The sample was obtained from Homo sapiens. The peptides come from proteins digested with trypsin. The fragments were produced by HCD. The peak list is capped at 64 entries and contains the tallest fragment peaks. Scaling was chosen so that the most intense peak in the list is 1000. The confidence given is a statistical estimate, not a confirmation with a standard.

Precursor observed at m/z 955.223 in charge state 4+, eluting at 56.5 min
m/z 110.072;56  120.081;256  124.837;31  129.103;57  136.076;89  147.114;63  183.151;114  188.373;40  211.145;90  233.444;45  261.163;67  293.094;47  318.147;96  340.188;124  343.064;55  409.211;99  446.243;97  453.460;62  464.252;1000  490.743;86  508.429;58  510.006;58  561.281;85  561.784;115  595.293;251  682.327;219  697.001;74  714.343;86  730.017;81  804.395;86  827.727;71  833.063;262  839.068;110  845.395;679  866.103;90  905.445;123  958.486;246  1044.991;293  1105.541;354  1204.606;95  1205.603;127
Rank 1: DAARYHFFLYKHTHEGDPLESVVFIYSMPGYK (probable)
PTMs: none
Formula: C180H253N43O48S
Calculated mass: 3816.8399 Da
Protein: Twinfilin-2 (TWF2, Q6IBS0)
Location: 232-263
Protein's organism: Homo sapiens
Order taken from the database: D1-H6, F7-L9, Y10-D17, P18-S21, P29-Y31
Annotation:
- 464.252: y4
- 845.395: y7
- 1105.541: y9
- 1044.991: b17++
- 120.081: F immonium
- 595.293: y5
- 958.486: y8
- 682.327: y6
- 1205.603: y10 13C
- 340.188: int(PLE)
- 561.784: b9++ 13C
- 183.151: int(PL-CO)
- 839.068: b21+++
- 446.243: y4-H2O
- 318.147: int(PGY)
- 1204.606: y10
- 211.145: int(PL)
- 136.076: Y immonium
- 714.343: b6
- 561.281: b9++
- 697.001: b17+++
- 261.163: int(FL)
- 147.114: y1
- 129.103: y1-H2O
- 110.072: H immonium